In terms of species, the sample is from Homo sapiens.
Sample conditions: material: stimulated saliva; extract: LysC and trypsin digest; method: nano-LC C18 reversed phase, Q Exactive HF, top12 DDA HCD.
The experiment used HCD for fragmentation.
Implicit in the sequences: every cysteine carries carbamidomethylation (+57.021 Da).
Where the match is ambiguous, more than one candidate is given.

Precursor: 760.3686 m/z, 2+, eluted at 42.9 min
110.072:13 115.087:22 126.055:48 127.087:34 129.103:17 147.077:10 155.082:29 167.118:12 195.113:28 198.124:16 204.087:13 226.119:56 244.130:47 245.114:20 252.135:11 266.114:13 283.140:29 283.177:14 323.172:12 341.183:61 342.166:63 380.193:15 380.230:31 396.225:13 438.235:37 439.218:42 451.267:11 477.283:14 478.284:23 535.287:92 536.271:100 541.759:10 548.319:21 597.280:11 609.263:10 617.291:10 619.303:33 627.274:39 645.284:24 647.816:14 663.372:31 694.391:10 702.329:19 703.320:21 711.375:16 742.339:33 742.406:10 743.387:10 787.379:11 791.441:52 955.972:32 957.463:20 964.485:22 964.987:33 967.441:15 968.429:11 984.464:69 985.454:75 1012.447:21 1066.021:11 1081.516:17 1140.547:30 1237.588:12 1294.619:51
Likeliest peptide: PQGPPQQ(deam)GGHPPPPQ (confidence 0.50); else PQGPPQ(deam)QGGHPPPPQ (confidence 0.40)
The doubt is over which residue is modified.
Explained peaks (best match): 147.08: y1 +Q; 244.13: y2 +P; 341.18: y3 +P; 438.24: y4 +P; 535.29: y5 +P; 1140.55: y11; 1237.59: y12 +P; 619.30: y12^2; 1294.62: y13 +G; 647.82: y13^2; 226.12: b2 +PQ; 283.14: b3 +G; 380.19: b4 +P; 985.45: b10; 541.76: b11^2 +P; 323.17: y3-18; 266.11: b3-17; 967.44: b10-18; 968.43: b10-17; 198.12: a2; 252.14: int(GPP); 110.07: H immonium